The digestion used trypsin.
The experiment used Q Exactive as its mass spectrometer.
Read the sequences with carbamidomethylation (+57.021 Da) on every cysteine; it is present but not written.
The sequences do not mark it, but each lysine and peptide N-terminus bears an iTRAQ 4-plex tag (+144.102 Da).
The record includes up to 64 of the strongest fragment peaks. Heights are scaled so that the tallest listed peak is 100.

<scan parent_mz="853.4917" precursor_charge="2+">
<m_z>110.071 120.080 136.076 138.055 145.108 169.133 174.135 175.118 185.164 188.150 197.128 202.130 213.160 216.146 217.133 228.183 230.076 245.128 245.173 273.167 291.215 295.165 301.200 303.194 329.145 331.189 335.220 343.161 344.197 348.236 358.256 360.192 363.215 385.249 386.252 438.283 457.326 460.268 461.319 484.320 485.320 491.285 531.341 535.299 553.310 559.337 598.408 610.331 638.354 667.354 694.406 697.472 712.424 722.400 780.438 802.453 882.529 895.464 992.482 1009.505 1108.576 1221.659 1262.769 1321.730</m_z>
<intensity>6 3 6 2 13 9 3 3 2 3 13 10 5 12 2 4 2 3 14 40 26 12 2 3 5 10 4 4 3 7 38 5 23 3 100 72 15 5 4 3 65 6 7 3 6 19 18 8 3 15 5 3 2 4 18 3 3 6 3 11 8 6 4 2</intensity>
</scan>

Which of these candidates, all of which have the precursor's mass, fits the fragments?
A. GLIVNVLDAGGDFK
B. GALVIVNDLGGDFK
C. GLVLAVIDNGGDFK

GALVIVNDLGGDFK, option B. In terms of matched b and y ions, the counts are 6 for A, 16 for B and 10 for C.

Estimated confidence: very strong
Assigned peaks: 291.22 (y1), 438.28 (y2), 553.31 (y3), 610.33 (y4), 667.35 (y5), 780.44 (y6), 895.46 (y7), 1009.51 (y8), 1108.58 (y9), 1221.66 (y10), 202.13 (b1), 273.17 (b2), 386.25 (b3), 485.32 (b4), 598.41 (b5), 697.47 (b6), 535.30 (y3-H2O), 992.48 (y8-NH3), 174.14 (a1), 245.17 (a2), 358.26 (a3), 457.33 (a4), 185.16 (internal-LV-CO), 213.16 (internal-LV), 230.08 (internal-ND), 329.15 (internal-VND), 343.16 (internal-NDL), 120.08 (Imm-F), 145.11 (tag ion)